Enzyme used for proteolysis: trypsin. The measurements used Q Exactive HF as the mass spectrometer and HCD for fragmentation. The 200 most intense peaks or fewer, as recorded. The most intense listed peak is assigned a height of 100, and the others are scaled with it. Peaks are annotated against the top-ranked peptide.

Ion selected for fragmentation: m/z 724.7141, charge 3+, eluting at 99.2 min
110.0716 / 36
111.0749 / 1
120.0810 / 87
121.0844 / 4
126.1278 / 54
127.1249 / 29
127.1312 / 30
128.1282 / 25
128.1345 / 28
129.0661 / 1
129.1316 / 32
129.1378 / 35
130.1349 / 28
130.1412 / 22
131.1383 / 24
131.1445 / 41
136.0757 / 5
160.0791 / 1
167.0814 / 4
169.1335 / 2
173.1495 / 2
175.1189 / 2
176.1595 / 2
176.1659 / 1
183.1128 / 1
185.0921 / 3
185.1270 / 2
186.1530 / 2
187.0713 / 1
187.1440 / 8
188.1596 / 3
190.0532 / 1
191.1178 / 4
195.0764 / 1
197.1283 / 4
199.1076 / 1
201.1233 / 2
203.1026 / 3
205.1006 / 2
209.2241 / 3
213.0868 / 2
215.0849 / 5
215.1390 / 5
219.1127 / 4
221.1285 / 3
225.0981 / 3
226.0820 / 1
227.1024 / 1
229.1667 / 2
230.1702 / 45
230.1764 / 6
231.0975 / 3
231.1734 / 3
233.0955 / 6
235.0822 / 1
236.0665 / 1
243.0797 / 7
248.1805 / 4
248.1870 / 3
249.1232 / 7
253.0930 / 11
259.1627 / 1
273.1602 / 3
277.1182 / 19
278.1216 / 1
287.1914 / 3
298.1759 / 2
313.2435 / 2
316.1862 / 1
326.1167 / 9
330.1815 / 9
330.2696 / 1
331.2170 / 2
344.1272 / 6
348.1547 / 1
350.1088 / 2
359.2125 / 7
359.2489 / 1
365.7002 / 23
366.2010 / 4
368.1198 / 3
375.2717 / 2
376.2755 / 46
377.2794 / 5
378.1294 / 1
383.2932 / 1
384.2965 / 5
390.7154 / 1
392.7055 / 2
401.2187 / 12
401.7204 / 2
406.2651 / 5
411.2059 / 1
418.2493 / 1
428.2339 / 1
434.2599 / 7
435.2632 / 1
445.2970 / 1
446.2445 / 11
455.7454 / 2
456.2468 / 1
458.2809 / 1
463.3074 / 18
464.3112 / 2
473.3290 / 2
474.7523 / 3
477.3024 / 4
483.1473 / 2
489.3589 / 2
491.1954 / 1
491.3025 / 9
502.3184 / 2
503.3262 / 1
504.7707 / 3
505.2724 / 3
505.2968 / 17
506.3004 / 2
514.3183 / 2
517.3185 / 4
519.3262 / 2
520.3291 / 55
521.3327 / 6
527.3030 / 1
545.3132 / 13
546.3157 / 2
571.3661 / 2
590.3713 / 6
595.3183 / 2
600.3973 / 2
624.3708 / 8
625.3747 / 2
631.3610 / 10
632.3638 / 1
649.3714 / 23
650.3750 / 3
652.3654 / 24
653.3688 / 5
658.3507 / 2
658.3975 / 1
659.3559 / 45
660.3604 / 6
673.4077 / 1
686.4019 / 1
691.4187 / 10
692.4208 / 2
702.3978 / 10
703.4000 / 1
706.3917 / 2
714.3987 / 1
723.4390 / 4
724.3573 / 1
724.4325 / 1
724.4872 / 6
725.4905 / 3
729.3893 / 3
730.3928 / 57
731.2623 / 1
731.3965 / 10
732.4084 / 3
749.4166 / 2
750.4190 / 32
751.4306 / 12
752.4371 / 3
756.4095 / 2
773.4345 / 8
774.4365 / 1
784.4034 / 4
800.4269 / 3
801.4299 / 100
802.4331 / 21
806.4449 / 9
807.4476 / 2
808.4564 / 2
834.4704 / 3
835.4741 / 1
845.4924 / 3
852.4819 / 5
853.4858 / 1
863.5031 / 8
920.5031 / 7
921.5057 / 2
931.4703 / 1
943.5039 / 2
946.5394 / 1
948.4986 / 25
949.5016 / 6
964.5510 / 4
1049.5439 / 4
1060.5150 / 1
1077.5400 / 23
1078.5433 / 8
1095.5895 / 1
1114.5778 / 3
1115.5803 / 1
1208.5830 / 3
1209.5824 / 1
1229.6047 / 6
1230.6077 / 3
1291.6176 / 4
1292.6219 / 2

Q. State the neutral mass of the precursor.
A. 2171.120 Da, obtained as 3 × (m/z − 1.00728).

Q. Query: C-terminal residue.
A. K, lysine.

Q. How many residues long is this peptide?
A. 16 residues.

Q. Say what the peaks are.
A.
y1	376.2755
y2	463.3074
y3	520.3291
y4	649.3714
y5	750.4190
y6	863.5031
y7	964.5510
y8	1095.5895
b1	359.2125
b2	446.2445
b3	545.3132
b4	659.3559
b5	730.3928
b6	801.4299
b7	948.4986
b8	1077.5400
b9	1208.5830
y1-NH3	359.2489
y2-H2O	445.2970
y3-H2O	502.3184
y4-H2O	631.3610
y4-H2O 2+	316.1862
y6-H2O	845.4924
y7-H2O	946.5394
b2-H2O	428.2339
b3-H2O	527.3030
b6-NH3	784.4034
b7-NH3	931.4703
b8-NH3	1060.5150
b10-H2O	1291.6176
a1	331.2170
a2	418.2493
a3	517.3185
a5	702.3978
a6	773.4345
a7	920.5031
a8	1049.5439
EG internal	187.0713
TL-CO internal	187.1440
AF-CO internal	191.1178
TL-H2O internal	197.1283
TE-CO internal	203.1026
MT-CO internal	205.1006
TE-H2O internal	213.0868
MT-H2O internal	215.0849
TL internal	215.1390
AF internal	219.1127
TE internal	231.0975
MT internal	233.0955
FE-CO internal	249.1232
FE internal	277.1182
AFE internal	348.1547
imm. F	120.0810
whole tag	230.1702
reporter	126.1278
reporter	127.1249
reporter	127.1312
reporter	128.1282
reporter	128.1345
reporter	129.1316
reporter	129.1378
reporter	130.1349
reporter	130.1412
reporter	131.1383
reporter	131.1445
imm. F isotope	121.0844
whole tag isotope	231.1734
FE internal isotope	278.1216
y1 isotope	377.2794
y2 isotope	464.3112
y3-H2O isotope	503.3262
y3 isotope	521.3327
b3 isotope	546.3157
y4-H2O isotope	632.3638
y4 isotope	650.3750
b4 isotope	660.3604
a5 isotope	703.4000
b5 isotope	731.3965
a6 isotope	774.4365
b6 isotope	802.4331
a7 isotope	921.5057
b7 isotope	949.5016
b8 isotope	1078.5433
b9 isotope	1209.5824
b10-H2O isotope	1292.6219

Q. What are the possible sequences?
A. [+229.1629]-ESVNAAFEMTLTEGSK[+229.1629] - very strong, 99%